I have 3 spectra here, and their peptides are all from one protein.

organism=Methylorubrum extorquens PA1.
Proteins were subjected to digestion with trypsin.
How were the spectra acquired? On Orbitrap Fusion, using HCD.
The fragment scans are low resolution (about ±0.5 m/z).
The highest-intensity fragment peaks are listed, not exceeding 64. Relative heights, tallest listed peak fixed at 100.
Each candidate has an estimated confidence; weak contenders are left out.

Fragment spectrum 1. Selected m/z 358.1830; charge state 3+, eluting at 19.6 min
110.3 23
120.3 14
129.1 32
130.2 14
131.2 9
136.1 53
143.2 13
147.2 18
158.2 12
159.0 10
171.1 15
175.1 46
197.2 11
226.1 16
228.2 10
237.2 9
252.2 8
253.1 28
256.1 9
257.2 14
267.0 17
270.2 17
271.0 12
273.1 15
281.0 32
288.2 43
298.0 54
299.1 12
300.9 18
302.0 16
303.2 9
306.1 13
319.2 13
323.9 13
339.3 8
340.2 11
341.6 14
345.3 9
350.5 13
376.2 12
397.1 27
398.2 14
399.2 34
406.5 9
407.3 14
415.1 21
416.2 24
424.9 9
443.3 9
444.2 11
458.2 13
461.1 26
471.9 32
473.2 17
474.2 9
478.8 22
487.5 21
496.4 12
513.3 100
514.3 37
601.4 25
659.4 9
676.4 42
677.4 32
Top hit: VC[+57.0215]HYPQIR (0.99)
Peak labels:
mz,ion
513.3,y4
136.1,imm. Y
175.1,y1
288.2,y2
676.4,y5
514.3,y4 M+1
281.0,b4^2
397.1,b3
416.2,y3
487.5,y7^2
270.2,y2-H2O
407.3,y6^2
257.2,y4^2

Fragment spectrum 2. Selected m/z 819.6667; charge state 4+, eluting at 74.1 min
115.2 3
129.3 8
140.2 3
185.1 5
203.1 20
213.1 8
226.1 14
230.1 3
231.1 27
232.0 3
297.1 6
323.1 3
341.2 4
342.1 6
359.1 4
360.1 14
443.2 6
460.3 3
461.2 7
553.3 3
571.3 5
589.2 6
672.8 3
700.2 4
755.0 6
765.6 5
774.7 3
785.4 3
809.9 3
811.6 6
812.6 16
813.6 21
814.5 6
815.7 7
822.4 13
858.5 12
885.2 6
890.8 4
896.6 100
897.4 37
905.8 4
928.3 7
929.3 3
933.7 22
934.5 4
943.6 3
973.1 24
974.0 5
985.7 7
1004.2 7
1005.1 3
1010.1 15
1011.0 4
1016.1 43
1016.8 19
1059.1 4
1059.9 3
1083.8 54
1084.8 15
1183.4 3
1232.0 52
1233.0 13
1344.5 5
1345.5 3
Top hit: TEETQPQPAKPVC[+57.0215]ADDRVILVDGSSFIFR (0.99)
Peak labels:
mz,ion
896.6,y24^3 or y16-H2O^2
1083.8,y19^2
1232.0,y22^2 or b22^2
1016.1,y27^3
231.1,b2
973.1,y26^3
813.6,y7
203.1,a2
812.6,y14^2
360.1,b3
858.5,y23-H2O^3 or y23-NH3^3
213.1,b2-H2O
461.2,b4
589.2,b5
443.2,b4-H2O
755.0,y13^2
342.1,b3-H2O
1344.5,y24^2
905.8,y16^2
1183.4,y21^2

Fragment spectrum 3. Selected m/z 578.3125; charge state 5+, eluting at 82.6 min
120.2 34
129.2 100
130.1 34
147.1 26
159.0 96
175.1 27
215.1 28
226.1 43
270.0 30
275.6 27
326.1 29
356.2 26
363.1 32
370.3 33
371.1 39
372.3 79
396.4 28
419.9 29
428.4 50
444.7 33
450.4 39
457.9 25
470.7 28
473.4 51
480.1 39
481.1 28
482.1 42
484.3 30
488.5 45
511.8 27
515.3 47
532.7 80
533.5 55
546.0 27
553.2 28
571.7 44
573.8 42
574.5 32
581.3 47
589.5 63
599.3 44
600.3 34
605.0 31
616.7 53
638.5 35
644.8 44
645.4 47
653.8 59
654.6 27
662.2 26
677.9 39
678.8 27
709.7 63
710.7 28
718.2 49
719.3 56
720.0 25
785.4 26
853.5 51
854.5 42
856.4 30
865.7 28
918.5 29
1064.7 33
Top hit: KTPSGQWATPATLLEELAQAGHDLPKK (0.99)
Peak labels:
mz,ion
159.0,imm. W
372.3,y3
599.3,b6
1064.7,y10
856.4,b8
865.7,y8
147.1,y1
785.4,b7

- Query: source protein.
  DNA polymerase I (polA, A0A1S1P3R8).

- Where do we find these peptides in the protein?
  TEETQPQPAKPVCADDRVILVDGSSFIFR (2-30), KTPSGQWATPATLLEELAQAGHDLPKK (715-741), VCHYPQIR (937-944).

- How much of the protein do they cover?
  6% coverage, from 64 of 1047 residues.